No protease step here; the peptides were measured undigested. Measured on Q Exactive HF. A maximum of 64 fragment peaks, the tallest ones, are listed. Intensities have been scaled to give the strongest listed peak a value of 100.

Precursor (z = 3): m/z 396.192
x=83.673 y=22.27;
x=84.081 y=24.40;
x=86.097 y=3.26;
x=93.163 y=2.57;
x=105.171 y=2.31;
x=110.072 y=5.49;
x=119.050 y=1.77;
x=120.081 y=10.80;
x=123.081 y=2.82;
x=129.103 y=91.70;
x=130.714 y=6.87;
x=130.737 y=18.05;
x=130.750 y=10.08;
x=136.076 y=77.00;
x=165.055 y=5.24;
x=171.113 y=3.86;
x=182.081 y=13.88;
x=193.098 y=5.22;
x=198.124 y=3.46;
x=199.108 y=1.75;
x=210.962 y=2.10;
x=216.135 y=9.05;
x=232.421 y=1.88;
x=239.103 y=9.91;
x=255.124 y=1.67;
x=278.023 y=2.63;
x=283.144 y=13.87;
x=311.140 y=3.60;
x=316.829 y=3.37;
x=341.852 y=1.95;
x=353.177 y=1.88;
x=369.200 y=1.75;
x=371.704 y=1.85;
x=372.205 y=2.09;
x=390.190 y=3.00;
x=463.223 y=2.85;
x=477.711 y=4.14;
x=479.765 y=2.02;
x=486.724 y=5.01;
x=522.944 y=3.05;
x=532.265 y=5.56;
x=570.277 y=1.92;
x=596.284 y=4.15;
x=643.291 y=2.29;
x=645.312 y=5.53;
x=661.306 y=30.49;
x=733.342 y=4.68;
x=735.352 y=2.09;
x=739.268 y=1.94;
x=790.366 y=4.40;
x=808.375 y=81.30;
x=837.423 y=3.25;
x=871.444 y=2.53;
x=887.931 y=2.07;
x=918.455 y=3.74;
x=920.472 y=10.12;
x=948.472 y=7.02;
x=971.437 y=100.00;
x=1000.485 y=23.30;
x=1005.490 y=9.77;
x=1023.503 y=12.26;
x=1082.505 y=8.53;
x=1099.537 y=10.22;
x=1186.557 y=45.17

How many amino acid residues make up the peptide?
9 residues in total.

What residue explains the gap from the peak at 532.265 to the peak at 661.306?
A residue mass of 129.043, that of glutamate (E), matches the observed gap of 129.041.

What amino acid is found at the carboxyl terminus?
Y, tyrosine.

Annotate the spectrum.
y1 +Y (182.081), y2 +G (239.103), y4 +RH (532.265), y5 +E (661.306), y6 +F (808.375), y7 +Y (971.437), y8 +K (1099.537), b2 +SK (216.135), b7 (948.472), b8 +G (1005.490), y5-H2O (643.291), y6-H2O (790.366), y7-NH3²⁺ (477.711), y8-NH3 (1082.505), b2-H2O (198.124), b2-NH3 (199.108), b4-NH3²⁺ (255.124), a7 (920.472), p-H2O³⁺ (390.190), int YF-CO (283.144), int YF (311.140), int FERH (570.277), int YFER (596.284), imm. K-NH3 (84.081), imm. H (110.072), imm. F (120.081), imm. Y (136.076)

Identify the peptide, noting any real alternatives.
1. SKYFERHGY - near certain

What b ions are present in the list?
b2, b7 and b8.

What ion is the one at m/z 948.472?
Peak at m/z 948.472, assigned b7: the first 7 residues (SKYFERH), charge 1+.